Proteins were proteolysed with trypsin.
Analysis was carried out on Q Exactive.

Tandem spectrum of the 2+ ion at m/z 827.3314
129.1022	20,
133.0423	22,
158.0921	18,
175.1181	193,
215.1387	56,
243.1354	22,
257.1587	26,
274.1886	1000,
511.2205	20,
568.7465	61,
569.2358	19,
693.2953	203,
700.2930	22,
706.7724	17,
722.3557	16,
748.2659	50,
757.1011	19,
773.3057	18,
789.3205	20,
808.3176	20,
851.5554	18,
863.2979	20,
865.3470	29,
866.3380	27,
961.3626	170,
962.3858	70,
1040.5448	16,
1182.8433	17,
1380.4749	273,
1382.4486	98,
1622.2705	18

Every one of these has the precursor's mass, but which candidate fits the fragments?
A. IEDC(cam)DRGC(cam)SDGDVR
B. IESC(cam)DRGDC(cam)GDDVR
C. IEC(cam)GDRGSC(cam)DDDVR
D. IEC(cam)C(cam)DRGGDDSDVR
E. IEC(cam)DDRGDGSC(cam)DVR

Choice E (IEC(cam)DDRGDGSC(cam)DVR).

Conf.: confident, 99%
Matched peaks:
133.0423 immonium C(cam)
158.0921 y1-17
175.1181 y1
215.1387 a2
243.1354 b2
257.1587 y2-17
274.1886 y2
511.2205 y9^2+
568.7465 y10^2+
693.2953 y6
789.3205 b6
808.3176 y7
865.3470 y8
961.3626 b8
1380.4749 b12